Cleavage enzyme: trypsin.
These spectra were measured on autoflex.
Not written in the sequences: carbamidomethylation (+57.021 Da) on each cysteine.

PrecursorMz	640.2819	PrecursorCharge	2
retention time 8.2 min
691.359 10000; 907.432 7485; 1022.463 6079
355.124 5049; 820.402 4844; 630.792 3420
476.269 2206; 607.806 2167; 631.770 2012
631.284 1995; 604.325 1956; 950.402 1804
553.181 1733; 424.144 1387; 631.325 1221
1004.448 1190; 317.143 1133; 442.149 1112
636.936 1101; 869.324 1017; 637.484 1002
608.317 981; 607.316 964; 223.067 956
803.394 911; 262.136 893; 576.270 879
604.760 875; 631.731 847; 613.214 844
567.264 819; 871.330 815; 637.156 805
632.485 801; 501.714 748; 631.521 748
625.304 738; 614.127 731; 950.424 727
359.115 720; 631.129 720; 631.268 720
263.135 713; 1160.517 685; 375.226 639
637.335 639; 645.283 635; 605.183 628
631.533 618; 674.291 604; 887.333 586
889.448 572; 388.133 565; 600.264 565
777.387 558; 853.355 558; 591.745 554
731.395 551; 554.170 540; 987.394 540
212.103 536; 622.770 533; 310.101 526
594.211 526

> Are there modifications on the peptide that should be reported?
Modifications to report: none.

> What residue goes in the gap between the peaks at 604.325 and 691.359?
Here the gap is 87.034, a match for serine (S) with its residue mass of 87.032.

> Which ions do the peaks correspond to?
262.136 = y2 +DK | 375.226 = y3 +L | 476.269 = y4 +T | 604.325 = y5 +Q | 691.359 = y6 +S | 820.402 = y7 +E | 907.432 = y8 +S | 1022.463 = y9 +D | 1004.448 = y9-H2O | 355.124 = b3-H2O | 442.149 = b4-H2O | 887.333 = b8-H2O | 631.284 = prec-H2O++ | 631.770 = prec-NH3++ | 317.143 = internal SQT

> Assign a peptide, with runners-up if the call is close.
EQDSESQTLDK 0.99

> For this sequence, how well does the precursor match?
Computed m/z 640.2861, giving -6.5 ppm error.